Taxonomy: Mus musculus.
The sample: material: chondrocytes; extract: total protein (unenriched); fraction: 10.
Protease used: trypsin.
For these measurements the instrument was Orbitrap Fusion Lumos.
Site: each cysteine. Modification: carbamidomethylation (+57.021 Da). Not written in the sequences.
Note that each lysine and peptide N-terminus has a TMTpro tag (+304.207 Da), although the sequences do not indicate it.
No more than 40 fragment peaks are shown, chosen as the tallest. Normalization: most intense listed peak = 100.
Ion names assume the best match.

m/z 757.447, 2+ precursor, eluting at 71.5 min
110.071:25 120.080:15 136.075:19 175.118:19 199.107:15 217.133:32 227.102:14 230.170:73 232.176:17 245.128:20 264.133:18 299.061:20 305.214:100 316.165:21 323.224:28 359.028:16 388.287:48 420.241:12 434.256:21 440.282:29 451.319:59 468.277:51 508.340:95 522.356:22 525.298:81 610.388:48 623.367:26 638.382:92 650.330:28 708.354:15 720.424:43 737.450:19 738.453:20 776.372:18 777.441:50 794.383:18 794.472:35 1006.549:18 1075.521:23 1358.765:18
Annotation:
451.319 → y1+
508.340 → y2+
623.367 → y3+
720.424 → y4+
777.441 → y5+
468.277 → b1+
525.298 → b2+
638.382 → b3+
737.450 → b4+
794.472 → b5+
1006.549 → b7+
440.282 → a1+
610.388 → a3+
136.075 → Y immonium
305.214 → whole tag
Proposed sequence: YGLVGPN[Deamidated]GK (prob. 99%)
Modified residues: deamidation on N7
Theoretical neutral mass: 1512.8797 Da
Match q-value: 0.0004
Protein match: ATP-binding cassette sub-family F member 1 (Abcf1, Q6P542)
Location: 324-332
Order not fixed by the main ion series: none